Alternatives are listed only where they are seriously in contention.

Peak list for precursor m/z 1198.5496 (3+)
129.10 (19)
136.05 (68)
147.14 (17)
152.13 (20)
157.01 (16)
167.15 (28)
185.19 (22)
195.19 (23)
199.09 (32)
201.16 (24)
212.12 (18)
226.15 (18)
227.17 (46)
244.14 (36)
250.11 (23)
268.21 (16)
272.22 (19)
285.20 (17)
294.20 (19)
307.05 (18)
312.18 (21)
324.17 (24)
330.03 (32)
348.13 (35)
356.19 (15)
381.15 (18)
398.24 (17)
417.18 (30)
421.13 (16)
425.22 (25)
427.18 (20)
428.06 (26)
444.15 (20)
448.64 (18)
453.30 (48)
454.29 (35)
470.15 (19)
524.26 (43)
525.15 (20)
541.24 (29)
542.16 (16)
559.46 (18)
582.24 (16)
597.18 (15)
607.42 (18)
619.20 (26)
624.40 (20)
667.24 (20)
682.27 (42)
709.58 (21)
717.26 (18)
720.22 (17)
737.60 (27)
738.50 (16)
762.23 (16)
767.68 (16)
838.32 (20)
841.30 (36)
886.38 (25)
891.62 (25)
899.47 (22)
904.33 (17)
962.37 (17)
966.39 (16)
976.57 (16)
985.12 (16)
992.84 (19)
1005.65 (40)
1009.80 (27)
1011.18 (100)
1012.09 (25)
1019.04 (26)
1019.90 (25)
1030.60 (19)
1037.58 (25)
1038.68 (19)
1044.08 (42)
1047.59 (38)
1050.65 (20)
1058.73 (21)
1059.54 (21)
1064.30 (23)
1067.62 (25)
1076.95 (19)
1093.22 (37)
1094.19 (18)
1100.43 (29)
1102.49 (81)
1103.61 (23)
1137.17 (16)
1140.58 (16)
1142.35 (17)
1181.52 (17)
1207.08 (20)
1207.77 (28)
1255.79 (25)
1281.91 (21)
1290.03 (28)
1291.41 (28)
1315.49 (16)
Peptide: not identified
Neutral mass: 3592.627 Da

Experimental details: Sampled organism(s): Mus musculus. MS/MS acquired on Orbitrap Fusion Lumos. Fragment tolerance: 0.5 m/z.